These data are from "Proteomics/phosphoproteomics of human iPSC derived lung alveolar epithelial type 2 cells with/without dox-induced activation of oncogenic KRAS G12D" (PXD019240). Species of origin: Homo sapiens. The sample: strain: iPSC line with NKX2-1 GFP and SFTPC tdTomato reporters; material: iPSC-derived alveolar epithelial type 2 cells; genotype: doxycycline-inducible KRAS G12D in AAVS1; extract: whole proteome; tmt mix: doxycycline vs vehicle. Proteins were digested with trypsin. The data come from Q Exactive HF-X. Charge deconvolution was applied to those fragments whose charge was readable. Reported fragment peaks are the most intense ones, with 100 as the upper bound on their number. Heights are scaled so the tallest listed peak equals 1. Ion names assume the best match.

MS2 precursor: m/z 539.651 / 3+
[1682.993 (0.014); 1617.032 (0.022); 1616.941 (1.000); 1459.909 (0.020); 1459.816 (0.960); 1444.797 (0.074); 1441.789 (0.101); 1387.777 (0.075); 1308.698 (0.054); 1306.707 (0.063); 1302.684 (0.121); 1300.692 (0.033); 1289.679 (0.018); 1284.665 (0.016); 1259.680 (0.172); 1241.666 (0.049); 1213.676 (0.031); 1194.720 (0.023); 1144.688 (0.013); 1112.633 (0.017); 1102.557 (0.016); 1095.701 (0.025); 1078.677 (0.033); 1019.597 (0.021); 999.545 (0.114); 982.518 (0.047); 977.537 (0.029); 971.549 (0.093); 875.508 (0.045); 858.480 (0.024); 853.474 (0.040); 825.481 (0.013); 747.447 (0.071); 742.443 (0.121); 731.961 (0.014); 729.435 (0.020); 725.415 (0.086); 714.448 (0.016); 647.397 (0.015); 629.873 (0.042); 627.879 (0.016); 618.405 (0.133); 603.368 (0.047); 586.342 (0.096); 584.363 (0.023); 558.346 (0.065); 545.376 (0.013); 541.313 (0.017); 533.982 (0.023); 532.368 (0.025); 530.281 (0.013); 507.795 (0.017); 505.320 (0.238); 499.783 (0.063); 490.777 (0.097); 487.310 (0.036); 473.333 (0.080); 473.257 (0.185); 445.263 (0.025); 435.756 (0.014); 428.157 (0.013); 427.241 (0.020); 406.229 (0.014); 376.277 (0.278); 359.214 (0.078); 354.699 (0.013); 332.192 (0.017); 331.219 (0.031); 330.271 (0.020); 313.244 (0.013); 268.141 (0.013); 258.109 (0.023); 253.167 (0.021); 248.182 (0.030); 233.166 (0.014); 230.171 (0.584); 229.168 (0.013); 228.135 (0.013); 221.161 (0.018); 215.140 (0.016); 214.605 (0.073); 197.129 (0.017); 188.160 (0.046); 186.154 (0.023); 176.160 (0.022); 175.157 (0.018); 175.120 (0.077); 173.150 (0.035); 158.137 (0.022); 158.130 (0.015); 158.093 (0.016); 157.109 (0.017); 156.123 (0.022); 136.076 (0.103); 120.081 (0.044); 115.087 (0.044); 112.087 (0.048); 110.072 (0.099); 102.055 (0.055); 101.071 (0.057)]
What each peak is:
parent+	1616.941
intact tag	230.171
y1+	376.277
y2+	505.320
b2+	473.257
y3+	618.405
b4+	742.443
b6+	999.545
b3+	586.342
a6+	971.549
b4-NH3+	725.415
b1+	359.214
y4+	747.447
a3+	558.346
immonium Q	101.071
immonium E	102.055
b8+	1241.666
immonium R-NH3	112.087
b6-NH3+	982.518
y5+	875.508
y8++	629.873
b5-NH3+	853.474
y2-H2O+	487.310
a8+	1213.676
a1+	331.219
a2+	445.263
y5-NH3+	858.480
parent-NH3+++	533.982
y2++	253.167
y4-H2O+	729.435
b5-NH3++	427.241
b7+	1112.633
y6-NH3++	507.795
a4+	714.448
b5++	435.756
y7+	1144.688
Match: (tmt)-ENLRQEIEK(tmt) (99%)
Formula: C64[13C]8H123N17[15N]2O22
Calculated monoisotopic mass: 1615.9299 Da
Intensity explained: 54%
Protein match: Desmoplakin (DSP, P15924)
Position in protein: 1778-1786
Species: Homo sapiens
Measured neutral mass: 1615.931 Da
Residues the ladder does not order: none